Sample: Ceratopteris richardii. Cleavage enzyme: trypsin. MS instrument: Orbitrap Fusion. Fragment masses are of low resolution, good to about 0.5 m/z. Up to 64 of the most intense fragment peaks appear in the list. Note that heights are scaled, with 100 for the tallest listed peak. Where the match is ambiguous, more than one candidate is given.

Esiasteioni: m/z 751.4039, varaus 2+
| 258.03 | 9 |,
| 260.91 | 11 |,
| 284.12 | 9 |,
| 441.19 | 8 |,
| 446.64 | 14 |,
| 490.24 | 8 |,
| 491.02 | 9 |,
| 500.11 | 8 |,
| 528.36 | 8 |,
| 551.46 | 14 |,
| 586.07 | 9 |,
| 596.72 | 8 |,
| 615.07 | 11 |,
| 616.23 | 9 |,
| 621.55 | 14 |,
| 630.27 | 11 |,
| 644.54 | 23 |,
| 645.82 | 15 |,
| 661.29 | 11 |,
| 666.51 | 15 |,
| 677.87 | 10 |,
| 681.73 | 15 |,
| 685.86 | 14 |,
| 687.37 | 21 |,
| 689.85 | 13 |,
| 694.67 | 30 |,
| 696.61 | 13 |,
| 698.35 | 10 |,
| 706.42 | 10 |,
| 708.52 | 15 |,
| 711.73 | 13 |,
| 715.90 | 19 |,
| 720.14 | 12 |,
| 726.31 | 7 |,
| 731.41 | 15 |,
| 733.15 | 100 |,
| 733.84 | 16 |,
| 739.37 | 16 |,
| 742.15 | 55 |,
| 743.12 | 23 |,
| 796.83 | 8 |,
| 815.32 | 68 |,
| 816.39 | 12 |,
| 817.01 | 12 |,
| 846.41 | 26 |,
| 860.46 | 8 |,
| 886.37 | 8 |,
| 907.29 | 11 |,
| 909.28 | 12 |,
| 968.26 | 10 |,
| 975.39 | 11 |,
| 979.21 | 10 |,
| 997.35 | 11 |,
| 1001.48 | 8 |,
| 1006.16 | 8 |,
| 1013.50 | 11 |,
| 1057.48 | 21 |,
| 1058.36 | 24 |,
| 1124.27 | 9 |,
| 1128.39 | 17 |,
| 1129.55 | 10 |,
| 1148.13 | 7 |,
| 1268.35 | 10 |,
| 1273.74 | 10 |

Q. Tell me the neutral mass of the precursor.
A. From (m/z − 1.00728) × 2 we get 1500.793 Da.

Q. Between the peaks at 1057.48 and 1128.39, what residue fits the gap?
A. The separation is 70.91, consistent with alanine (A) at residue mass 71.04.

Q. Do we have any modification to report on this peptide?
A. None.

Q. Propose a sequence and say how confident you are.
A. {"FLIAGGGAPEVEVSR": 0.99}

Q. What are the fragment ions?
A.
ion	m/z
y7+	815.32
precursor-H2O++	742.15
y11+	1057.48
b8+	687.37
y12+	1128.39
y13++	621.55
y7+ iso1	816.39
b2+	260.91
y14++	677.87
y12+ iso1	1129.55
y8+	886.37
y4+	490.24